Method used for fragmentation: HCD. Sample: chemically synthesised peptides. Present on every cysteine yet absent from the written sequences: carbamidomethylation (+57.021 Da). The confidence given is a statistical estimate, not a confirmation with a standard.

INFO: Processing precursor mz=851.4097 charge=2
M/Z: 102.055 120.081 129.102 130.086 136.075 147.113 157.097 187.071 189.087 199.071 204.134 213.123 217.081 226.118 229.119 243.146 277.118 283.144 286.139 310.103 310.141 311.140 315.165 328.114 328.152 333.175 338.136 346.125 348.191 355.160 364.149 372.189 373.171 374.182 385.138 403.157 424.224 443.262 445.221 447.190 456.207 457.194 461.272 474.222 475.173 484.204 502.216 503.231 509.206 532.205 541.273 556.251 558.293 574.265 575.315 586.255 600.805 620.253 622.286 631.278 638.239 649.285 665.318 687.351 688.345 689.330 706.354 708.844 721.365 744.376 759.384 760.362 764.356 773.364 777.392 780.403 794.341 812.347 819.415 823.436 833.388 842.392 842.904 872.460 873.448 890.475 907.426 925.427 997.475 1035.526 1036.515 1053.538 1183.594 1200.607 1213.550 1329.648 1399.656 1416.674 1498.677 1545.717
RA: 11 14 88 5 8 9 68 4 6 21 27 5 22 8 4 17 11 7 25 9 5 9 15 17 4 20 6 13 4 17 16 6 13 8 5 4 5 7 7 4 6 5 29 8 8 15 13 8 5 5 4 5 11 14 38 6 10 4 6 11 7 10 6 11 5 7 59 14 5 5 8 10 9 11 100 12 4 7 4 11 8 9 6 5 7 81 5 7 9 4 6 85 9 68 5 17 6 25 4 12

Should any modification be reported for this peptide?
None to report.

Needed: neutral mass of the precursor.
(m/z − 1.00728) × 2 = 1700.805 Da.

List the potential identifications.
GVESEFYLAMNKEGK (0.99)

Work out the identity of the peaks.
y(1)	147.113
y(2)	204.134
y(3)	333.175
y(4)	461.272
y(5)	575.315
y(6)	706.354
y(7)	777.392
y(8)	890.475
y(9)	1053.538
y(10)	1200.607
y(10)++	600.805
y(11)	1329.648
y(12)	1416.674
y(12)++	708.844
y(13)	1545.717
y(13)++	773.364
b(2)	157.097
b(3)	286.139
b(4)	373.171
b(5)	502.216
b(6)	649.285
b(7)	812.347
b(8)	925.427
b(13)	1498.677
y(1)-NH3	130.086
y(3)-H2O	315.165
y(4)-H2O	443.262
y(5)-NH3	558.293
y(6)-H2O	688.345
y(6)-NH3	689.330
y(7)-H2O	759.384
y(7)-NH3	760.362
y(8)-H2O	872.460
y(8)-NH3	873.448
y(9)-H2O	1035.526
y(9)-NH3	1036.515
y(12)-NH3	1399.656
y(13)-H2O++	764.356
b(4)-H2O	355.160
b(5)-H2O	484.204
b(6)-H2O	631.278
b(7)-H2O	794.341
b(8)-H2O	907.426
a(2)	129.102
a(5)	474.222
precursor-NH3++	842.904
internal-EG	187.071
internal-ES-CO	189.087
internal-ES-H2O	199.071
internal-ES	217.081
internal-VE	229.119
internal-NK	243.146
internal-EF	277.118
internal-FY-CO	283.144
internal-FY	311.140
internal-ESE-H2O	328.114
internal-ESE	346.125
internal-YLA	348.191
internal-SEF	364.149
internal-NKE	372.189
internal-MNK	374.182
internal-FYL	424.224
internal-AMNK	445.221
internal-MNKE	503.231
immonium E	102.055
immonium F	120.081
immonium Y	136.075

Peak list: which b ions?
b2, b3, b4, b5, b6, b7, b8 and b13.

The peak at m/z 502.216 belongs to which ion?
m/z 502.216 represents b(5), namely the first 5 residues (GVESE), charge 1+.

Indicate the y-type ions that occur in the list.
y1, y2, y3, y4, y5, y6, y7, y8, y9, y10, y11, y12 and y13.